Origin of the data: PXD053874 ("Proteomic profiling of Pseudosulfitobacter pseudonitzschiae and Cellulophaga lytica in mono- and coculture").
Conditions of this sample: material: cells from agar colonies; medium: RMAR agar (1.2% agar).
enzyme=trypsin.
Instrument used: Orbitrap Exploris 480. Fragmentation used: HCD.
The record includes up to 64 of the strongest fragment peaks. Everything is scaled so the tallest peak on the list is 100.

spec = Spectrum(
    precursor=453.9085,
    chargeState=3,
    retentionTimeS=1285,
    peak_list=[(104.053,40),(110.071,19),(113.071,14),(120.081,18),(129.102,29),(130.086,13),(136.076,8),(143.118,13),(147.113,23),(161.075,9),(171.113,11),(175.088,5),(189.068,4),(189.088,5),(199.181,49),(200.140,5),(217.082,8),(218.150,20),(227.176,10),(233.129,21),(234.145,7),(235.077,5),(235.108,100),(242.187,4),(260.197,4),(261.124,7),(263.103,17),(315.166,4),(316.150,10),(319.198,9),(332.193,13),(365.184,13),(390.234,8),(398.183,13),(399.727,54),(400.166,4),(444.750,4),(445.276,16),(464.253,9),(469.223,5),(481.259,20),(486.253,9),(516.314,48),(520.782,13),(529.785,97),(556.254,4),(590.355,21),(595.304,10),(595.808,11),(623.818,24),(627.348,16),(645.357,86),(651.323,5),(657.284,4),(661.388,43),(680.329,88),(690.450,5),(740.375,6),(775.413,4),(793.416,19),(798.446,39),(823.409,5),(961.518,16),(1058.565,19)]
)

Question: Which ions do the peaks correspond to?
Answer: 104.053 Imm-M | 110.071 Imm-H | 129.102 y1-H2O | 130.086 y1-NH3 | 136.076 Imm-Y | 143.118 a2 | 147.113 y1 | 161.075 internal-GM-CO | 171.113 b2 | 189.068 internal-GM | 200.140 y2-H2O | 218.150 y2 | 233.129 internal-PY-CO | 261.124 internal-PY | 319.198 y3 | 390.234 y4 | 398.183 internal-PYH | 399.727 y8^2 | 469.223 internal-PYHA | 481.259 y9^2 | 520.782 y10-H2O^2 | 529.785 y10^2 | 556.254 internal-PYHAS | 590.355 y6 | 595.304 y11^2 | 595.808 y11^2 M+1 | 623.818 y12^2 | 661.388 y7 | 798.446 y8 | 961.518 y9 | 1058.565 y10

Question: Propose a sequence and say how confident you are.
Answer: LGMPYHASIATAK
Confidence: very high
Probable co-eluting peptide: LLSEVMSK [z=2] - 227.176 b2 | 234.145 y2 | 365.184 y3 | 464.253 y4 | 680.329 y6 | 793.416 y7